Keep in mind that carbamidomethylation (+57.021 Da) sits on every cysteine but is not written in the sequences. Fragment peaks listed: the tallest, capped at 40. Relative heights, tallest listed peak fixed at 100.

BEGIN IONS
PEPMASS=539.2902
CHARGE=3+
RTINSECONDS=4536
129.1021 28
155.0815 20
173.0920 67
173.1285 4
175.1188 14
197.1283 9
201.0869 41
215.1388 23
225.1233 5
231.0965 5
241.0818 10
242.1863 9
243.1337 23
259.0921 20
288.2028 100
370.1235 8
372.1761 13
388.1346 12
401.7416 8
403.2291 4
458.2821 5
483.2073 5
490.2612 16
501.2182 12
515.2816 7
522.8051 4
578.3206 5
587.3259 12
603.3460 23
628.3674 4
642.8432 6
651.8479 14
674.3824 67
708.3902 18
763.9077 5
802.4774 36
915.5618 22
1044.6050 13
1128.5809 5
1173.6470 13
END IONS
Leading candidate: AELEEELKALSDLR (firm)
PTMs: none
Elemental formula: C69H118N18O26
Precursor mass error: +1.4 ppm
Matched intensity: 88%
Backbone bonds with an ion: 12 of 13
Protein match: Protein phosphatase 1 regulatory subunit 12C (PPP1R12C, Q9BZL4)
Location: 747-760
Protein's organism: Homo sapiens
What each peak is: 173.09 (a2+), 175.12 (y1+), 201.09 (b2+), 215.14 (int EL-CO), 225.12 (int EL-H2O), 231.10 (int EE-CO), 241.08 (int EE-H2O), 242.19 (int LK), 243.13 (int EL), 259.09 (int EE), 288.20 (y2+), 370.12 (int EEE-H2O), 372.18 (int ELE), 388.13 (int EEE), 401.74 (y7++), 403.23 (y3+), 458.28 (y8++), 490.26 (y4+), 501.22 (int ELEE), 522.81 (y9++), 578.32 (y10-H2O++), 587.33 (y10++), 603.35 (y5+), 642.84 (y11-H2O++), 651.85 (y11++), 674.38 (y6+), 708.39 (y12++), 763.91 (y13-H2O++), 802.48 (y7+), 915.56 (y8+), 1044.61 (y9+), 1173.65 (y10+)

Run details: The sample comes from Homo sapiens. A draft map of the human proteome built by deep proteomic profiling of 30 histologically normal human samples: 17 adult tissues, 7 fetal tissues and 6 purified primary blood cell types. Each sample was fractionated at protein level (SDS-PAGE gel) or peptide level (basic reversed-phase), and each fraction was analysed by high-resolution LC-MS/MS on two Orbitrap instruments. Sample details: clinical group: histologically normal; time: fetal; material: gut; extract: basic reversed-phase peptide fractionation; method: basic reversed-phase fractionation, LTQ Orbitrap Elite; fraction: 06. Dissociation method: HCD.